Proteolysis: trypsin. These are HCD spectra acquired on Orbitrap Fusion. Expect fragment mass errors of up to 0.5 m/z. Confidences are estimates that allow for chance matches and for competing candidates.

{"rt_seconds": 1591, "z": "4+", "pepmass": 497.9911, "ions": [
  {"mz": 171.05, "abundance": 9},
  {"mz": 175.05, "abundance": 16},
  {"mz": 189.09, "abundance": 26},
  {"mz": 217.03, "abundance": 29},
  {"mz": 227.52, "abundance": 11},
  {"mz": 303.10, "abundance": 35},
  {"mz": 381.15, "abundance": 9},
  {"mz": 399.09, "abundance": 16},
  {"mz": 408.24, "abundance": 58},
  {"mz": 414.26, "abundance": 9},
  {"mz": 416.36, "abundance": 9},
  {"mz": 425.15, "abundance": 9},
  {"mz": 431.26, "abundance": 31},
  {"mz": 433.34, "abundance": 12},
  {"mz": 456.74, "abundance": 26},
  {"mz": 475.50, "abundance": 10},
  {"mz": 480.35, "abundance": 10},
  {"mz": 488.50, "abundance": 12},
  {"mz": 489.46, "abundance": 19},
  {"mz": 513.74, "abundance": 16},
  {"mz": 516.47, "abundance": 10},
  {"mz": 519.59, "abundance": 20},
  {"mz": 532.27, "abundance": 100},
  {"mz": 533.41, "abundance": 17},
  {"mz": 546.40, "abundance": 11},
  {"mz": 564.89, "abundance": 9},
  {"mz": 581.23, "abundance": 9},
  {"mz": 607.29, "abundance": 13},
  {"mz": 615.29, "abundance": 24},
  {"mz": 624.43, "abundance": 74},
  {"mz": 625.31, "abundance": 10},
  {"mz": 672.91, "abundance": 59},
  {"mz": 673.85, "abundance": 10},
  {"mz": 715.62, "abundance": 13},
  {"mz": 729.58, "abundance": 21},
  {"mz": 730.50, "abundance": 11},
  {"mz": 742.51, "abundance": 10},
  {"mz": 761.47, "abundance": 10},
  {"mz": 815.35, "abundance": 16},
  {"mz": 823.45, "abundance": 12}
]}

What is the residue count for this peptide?
Its length is 18 residues.

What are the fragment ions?
175.05 is y1 +R | 303.10 is y3 +GA | 431.26 is y4 +Q | 532.27 is y5 +T | 742.51 is y7 +PI | 217.03 is b2 +SE | 433.34 is b4 +TD | 823.45 is b7 +PHR | 624.43 is b11++ | 672.91 is b12++ +P | 729.58 is b13++ +I | 414.26 is y4-NH3 | 615.29 is b11-H2O++ | 189.09 is a2 | 533.41 is y5 13C

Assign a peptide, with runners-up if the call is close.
{"SETDPHRPPDDPITQGAR": "confident"}

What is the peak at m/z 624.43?
m/z 624.43 = b11++; the first 11 residues (SETDPHRPPDD), charge 2+.

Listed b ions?
b2, b4, b7, b11, b12 and b13.

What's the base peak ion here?
The peak at m/z 532.27 is assigned to y5, which represents the last 5 residues (TQGAR), charge 1+.